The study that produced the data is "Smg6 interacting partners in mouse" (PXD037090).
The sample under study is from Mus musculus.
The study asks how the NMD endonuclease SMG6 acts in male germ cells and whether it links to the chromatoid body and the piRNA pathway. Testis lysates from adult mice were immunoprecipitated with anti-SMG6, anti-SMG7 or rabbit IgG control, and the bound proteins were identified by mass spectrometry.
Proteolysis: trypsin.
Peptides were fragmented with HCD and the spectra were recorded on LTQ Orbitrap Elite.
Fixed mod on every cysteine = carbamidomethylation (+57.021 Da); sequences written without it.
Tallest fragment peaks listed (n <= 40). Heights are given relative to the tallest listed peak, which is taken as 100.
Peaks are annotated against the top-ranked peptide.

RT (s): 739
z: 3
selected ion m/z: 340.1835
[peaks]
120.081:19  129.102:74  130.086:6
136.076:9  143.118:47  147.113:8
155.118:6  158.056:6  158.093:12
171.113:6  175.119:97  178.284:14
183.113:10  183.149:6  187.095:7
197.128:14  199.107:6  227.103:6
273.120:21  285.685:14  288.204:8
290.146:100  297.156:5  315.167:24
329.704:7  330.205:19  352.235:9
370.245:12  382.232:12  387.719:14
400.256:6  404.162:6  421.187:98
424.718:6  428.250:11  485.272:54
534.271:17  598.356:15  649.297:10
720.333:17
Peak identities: 175.119 y1 | 290.146 y2 | 421.187 y3 | 534.271 y4 | 649.297 y5 | 720.333 y6 | 424.718 y7++ | 171.113 b2 | 370.245 b4 | 485.272 b5 | 598.356 b6 | 158.093 y1-NH3 | 273.120 y2-NH3 | 404.162 y3-NH3 | 352.235 b4-H2O | 143.118 a2 | 315.167 int(KAD) | 428.250 int(LKAD)
Leading candidate: GLKADLMDR
Certainty: 0.99
Modified residues: none; Chemical formula: C42H75N13O14S; Theoretical neutral mass: 1017.5277 Da; Precursor error: +0.9 ppm; Matched intensity: 67%; Protein match: Heterogeneous nuclear ribonucleoprotein U (Hnrnpu, Q8VEK3); Protein's organism: Mus musculus; Neutral mass: 1017.529 Da; Order taken from the database: G1-L2